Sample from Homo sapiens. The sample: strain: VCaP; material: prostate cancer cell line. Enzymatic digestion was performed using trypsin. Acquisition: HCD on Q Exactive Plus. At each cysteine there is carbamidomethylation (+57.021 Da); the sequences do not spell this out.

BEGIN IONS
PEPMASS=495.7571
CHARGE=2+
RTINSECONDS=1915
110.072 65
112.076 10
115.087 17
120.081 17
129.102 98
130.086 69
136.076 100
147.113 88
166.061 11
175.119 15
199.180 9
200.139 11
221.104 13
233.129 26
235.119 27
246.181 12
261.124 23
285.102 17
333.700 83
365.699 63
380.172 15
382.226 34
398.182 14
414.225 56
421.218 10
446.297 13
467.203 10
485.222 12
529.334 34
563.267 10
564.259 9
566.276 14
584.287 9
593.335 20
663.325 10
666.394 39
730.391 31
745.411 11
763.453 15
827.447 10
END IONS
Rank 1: YPHM(+15.99)LSVK
ID confidence: 0.99
Competing matches: n/a
Modified residues: oxidation on M4; Calculated monoisotopic mass: 989.5004 Da; Mass error: -0.8 ppm; Backbone bonds with an ion: 6 of 7; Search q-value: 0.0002; Source protein: U6 snRNA-associated Sm-like protein LSm2 (LSM2, Q9Y333); Measured neutral mass: 989.500 Da; Residues the ladder does not order: L5-S6
Identified fragments:
| m/z | ion |
|---|---|
| 110.07 | immonium H |
| 129.10 | y1-H2O |
| 130.09 | y1-NH3 |
| 136.08 | immonium Y |
| 147.11 | y1 |
| 233.13 | a2 |
| 235.12 | internal PH |
| 246.18 | y2 |
| 261.12 | b2 |
| 285.10 | internal HM(+15.99) |
| 333.70 | y6-CH4SO++ |
| 365.70 | y6++ |
| 380.17 | b3-H2O |
| 382.23 | y7-CH4SO++ |
| 398.18 | b3 |
| 414.23 | y7++ |
| 446.30 | y4 |
| 529.33 | y5-CH4SO |
| 593.34 | y5 |
| 666.39 | y6-CH4SO |
| 730.39 | y6 |
| 827.45 | y7 |